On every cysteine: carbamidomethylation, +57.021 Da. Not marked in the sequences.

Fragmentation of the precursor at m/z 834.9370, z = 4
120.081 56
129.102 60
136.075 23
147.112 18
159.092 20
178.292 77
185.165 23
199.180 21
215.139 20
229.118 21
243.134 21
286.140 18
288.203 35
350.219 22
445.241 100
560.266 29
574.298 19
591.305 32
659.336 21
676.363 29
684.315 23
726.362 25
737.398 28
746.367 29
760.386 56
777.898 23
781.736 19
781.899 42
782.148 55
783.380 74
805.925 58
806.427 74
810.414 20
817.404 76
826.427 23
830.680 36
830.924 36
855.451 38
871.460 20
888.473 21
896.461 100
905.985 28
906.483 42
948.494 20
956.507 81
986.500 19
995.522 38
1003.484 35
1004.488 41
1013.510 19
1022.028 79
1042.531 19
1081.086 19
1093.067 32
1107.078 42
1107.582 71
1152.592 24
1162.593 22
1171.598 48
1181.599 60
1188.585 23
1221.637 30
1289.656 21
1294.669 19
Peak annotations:
147.112  y1
445.241  y5
560.266  y6
659.336  y7
760.386  y8
888.473  y9
1289.656  y13
737.398  y15(2+)
805.925  y16(2+)
855.451  y17(2+)
905.985  y18(2+)
956.507  y19(2+)
1022.028  y20(2+)
1107.078  y22(2+)
1171.598  y23(2+)
781.899  y30(4+)
350.219  b3
726.362  b6
783.380  b7
896.461  b8
995.522  b9
1181.599  b11
591.305  b11(2+)
1294.669  b12
129.102  y1-H2O
871.460  y9-NH3
1013.510  y20-NH3(2+)
1162.593  y23-H2O(2+)
1152.592  b22-NH3(2+)
185.165  a2
830.680  parent-NH3(4+)
215.139  int(IT)
229.118  int(VE)
286.140  int(VEG)
120.081  F immonium
782.148  y30(4+) 13C
806.427  y16(2+) 13C
830.924  parent-NH3(4+) 13C
906.483  y18(2+) 13C
1107.582  y22(2+) 13C
Best match: VIHDNFGIVEGLMTTVHAITATQKTVDGPSGK
Match probability: 99%
Runners-up: none in contention
Mods: none
Calculated mass: 3335.7184 Da
Intensity explained: 71%
Bond coverage: 21 of 31
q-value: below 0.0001
Observed mass: 3335.719 Da
Stretches of unproven order: V1-I2, D4-F6, A18-I19, T20-Q23, G28-G31

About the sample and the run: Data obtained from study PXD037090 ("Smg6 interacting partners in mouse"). The sample under study is from Mus musculus. Sample details: material: chromatoid body from testis; genotype: control (Smg6 floxed, Ngn3-Cre negative); extract: DDX4 immunoprecipitation (chromatoid body isolation). Protein cleavage by trypsin. Mass spectrometer LTQ Orbitrap Elite, fragmentation HCD.